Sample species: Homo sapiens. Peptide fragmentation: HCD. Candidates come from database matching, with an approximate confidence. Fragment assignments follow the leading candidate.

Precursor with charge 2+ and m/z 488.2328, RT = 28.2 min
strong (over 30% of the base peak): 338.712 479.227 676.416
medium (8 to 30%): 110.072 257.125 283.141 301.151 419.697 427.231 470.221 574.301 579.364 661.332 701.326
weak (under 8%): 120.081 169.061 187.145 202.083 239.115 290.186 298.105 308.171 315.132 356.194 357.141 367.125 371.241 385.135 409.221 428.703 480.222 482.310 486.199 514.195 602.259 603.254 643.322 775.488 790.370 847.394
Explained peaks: 479.227 -> p-H2O^2; 427.231 -> y4; 257.125 -> y2; 661.332 -> y6; 110.072 -> immonium H; 701.326 -> b7-H2O; 574.301 -> y5; 419.697 -> b8-H2O^2; 298.105 -> b3-NH3; 120.081 -> immonium F; 239.115 -> y2-H2O; 385.135 -> b4-NH3; 602.259 -> b6-H2O; 356.194 -> y3; 428.703 -> b8^2; 169.061 -> b2-NH3; 643.322 -> y6-H2O; 308.171 -> internal-AVH; 790.370 -> y7; 409.221 -> y4-H2O; 847.394 -> y8; 315.132 -> b3
Proposed sequence: QGESFAVHT
Match confidence: 99%
Modified residues: none; Calculated monoisotopic mass: 974.4458 Da; From protein: WD repeat-containing protein 20 (WDR20, Q8TBZ3); Position in protein: 195-203; Measured neutral mass: 974.451 Da
Likely co-fragmented peptide: NSVPPPLPR/2 at m/z 488.78, with 202.083 -> b2; 301.151 -> b3; 482.310 -> y4; 579.364 -> y5; 676.416 -> y6; 775.488 -> y7